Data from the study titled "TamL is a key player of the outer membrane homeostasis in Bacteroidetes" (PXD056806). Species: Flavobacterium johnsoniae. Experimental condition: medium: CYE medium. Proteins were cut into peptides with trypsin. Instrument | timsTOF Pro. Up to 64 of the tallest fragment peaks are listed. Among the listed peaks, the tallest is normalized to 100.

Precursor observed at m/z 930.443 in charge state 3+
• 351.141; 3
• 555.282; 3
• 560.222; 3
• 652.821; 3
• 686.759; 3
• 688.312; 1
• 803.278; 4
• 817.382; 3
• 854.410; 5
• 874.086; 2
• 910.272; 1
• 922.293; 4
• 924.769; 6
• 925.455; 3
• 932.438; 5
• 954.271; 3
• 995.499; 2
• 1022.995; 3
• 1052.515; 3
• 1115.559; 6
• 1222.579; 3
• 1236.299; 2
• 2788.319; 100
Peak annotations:
995.499,y8
555.282,y9++ +N
1115.559,y18++
560.222,b5
688.312,b6 +K
1022.995,b17++
924.769,precursor-NH3+++
Proposed sequence: ATEEEKQYQITMLDNLHNFHEAK
ID confidence: weak, 60%
Could also be: none in contention
Precursor neutral mass: 2788.307 Da